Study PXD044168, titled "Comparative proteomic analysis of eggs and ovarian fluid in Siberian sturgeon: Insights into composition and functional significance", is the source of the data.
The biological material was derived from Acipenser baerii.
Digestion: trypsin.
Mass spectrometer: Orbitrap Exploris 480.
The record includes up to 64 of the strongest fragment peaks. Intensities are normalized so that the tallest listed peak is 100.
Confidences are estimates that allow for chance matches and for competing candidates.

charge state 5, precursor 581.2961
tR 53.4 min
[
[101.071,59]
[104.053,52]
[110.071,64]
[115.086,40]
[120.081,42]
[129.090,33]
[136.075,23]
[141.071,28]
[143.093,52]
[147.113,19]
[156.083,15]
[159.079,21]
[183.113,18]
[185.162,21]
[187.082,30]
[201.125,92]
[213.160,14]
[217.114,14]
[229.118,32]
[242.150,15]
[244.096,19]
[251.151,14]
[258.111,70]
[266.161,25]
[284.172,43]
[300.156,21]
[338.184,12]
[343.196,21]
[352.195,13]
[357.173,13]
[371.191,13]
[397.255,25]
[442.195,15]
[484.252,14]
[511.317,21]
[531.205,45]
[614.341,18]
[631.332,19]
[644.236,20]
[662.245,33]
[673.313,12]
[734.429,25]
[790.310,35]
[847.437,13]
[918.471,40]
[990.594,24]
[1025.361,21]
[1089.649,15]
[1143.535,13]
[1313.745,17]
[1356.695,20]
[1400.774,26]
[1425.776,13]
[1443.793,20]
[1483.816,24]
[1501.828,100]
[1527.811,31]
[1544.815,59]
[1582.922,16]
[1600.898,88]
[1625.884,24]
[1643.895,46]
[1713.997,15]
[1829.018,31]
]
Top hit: unidentified
Measured neutral mass: 2901.444 Da